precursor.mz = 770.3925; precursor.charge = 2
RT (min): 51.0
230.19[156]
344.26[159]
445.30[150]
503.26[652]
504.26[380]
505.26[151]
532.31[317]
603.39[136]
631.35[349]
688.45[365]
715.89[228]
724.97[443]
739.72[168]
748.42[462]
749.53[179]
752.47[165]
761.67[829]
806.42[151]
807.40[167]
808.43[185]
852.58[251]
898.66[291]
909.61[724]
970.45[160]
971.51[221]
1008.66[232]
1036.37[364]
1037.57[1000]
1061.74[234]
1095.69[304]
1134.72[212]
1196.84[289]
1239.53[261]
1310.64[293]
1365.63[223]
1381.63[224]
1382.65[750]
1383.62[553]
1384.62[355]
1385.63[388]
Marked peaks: y7 (852.58) | y8 +G (909.61) | y9 +V (1008.66) | y10 +S (1095.69) | y11 +T (1196.84) | b1 +(+229.16)-N (344.26) | b2 +T (445.30) | b3 +S (532.31) | b4 +V (631.35) | b5 +G (688.45) | b7 +PL (898.66) | b8 +Y (1061.74) | precursor-H2O++ (761.67)
Matches:
* (+229.16)-NTSVGPLYSGC(+57.02)R [confident]
Mods: a TMT 6/10/11-plex tag on the N-terminus and carbamidomethylation on C11
Elemental formula: C62[13C]4H107N18[15N]O21S
Precursor error: -0.6 ppm
Intensity explained: 34%
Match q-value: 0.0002
Source protein: Mucin-16 (MUC16, Q8WXI7)
Neutral mass: 1538.770 Da
Stretches of unproven order: P6-L7, S9-R12

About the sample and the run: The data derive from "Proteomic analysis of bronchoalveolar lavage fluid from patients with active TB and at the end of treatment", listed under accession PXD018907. The sample material stems from Homo sapiens. Sample conditions: material: bronchoalveolar lavage fluid supernatant; mixed groups: active TB pretreatment and end of treatment in one TMT set; extract: albumin and IgG depleted, C18 StageTip fractionated peptides; fraction: fraction 3. enzyme=trypsin. Recorded with CID fragmentation (instrument: Orbitrap Fusion Lumos). Fragment tolerance: 0.5 m/z.